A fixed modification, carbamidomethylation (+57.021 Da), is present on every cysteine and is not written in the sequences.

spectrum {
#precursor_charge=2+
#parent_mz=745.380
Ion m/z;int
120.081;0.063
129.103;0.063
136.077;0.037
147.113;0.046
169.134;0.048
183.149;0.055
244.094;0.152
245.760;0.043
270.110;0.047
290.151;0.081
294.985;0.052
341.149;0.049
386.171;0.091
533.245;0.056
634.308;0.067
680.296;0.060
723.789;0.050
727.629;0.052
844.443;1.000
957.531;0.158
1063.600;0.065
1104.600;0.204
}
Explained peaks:
mz,ion
120.081,imm(F)
129.103,y1-H2O
147.113,y1
244.094,b3
290.151,internal-AAF
386.171,b5
533.245,b6
634.308,y6
844.443,y8
957.531,y9
1104.600,y10
Assignment: AGDAAFLPLTDVDGK - fairly confident
PTMs: none; Share of listed intensity explained: 78%; Cleavages seen: 6 of 14; Protein: ubiquitinyl hydrolase 1 (LOC113498445, A0A7E5W0X4); Organism: Trichoplusia ni; Neutral mass: 1488.745 Da; Order not fixed by the main ion series: A1-D3, P8-L9, T10-G14

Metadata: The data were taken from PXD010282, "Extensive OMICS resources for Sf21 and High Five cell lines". The study covers Spodoptera frugiperda and Trichoplusia ni. The sample: strain: High Five; material: cells; extract: tryptic peptides, high pH reversed-phase prefractionated; method: MaxQuant Andromeda peak list, HCD FTMS. Protease for the digest: trypsin. The software merged each recognised isotope cluster into one peak at charge 1.